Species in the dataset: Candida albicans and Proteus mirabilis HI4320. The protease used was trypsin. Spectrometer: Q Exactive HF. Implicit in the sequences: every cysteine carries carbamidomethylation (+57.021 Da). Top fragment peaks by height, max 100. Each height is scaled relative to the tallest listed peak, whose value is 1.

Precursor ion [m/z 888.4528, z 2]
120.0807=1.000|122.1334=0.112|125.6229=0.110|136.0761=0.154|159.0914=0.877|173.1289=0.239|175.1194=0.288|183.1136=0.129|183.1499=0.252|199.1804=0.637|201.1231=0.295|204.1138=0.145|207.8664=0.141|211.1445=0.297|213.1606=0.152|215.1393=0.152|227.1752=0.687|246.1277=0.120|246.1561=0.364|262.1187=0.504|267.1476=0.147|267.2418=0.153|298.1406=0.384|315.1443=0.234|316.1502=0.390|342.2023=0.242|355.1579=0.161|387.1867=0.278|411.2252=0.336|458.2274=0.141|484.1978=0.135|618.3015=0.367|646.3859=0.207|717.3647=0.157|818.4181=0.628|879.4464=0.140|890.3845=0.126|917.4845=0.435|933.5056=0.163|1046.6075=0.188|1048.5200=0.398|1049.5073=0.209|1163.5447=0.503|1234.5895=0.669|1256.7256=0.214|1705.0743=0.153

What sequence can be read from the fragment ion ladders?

Precursor record: m/z 888.4528 | charge 2+ | neutral mass 1774.891 Da.

y series, read from the C-terminus, beginning at water plus a proton (19.018):
y1 175.1194: +156.1016 = R
y2 246.1561: +71.0367 = A
y? 618.3015: +372.1454 = a mass that would fit W + W
y? 717.3647: +99.0632 = V
y? 818.4181: +101.0534 = T
y? 917.4845: +99.0664 = V
y? 1048.5200: +131.0355 = M
y? 1163.5447: +115.0247 = D
y? 1234.5895: +71.0448 = A
From the final y ion to the whole peptide (MH+): 541.31 = an unresolved gap

Series: b; read from: N-terminus; start: a proton (1.007):
b2 227.1752: +226.1679 = a mass that would fit L/I + L/I
b3 342.2023: +115.0271 = D

The complement of y 1234.5895 lies 200.11 from b 342.2023: a gap that fits L/I + S, or T + V (order open)

These steps get as far as [226.1679 Da]D[200.11 Da]ADMVTV[372.1454 Da]AR, leaving the gaps open.

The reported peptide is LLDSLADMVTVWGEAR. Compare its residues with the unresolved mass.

LL accounts for the 226.1679 gap (calc. 226.168).
SL accounts for the 200.11 gap (calc. 200.116).
WGE accounts for the 372.1454 gap (calc. 372.143).
Calculated mass 1774.892 Da; observed 1774.891 Da.

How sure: near certain, 99%
Marked peaks:
  159.09 Imm-W
  227.18 b2
  1234.59 y11
  199.18 a2
  818.42 y7
  1163.54 y10
  917.48 y8
  1048.52 y9
  316.15 int. LDS
  298.14 int. LDS-H2O
  618.30 y5
  246.16 y2
  411.23 b4-H2O
  201.12 int. SL
  175.12 y1
  387.19 int. DSLA
  342.20 b3
  173.13 int. SL-CO
  717.36 y6
  879.45 p-H2O++
  183.11 int. SL-H2O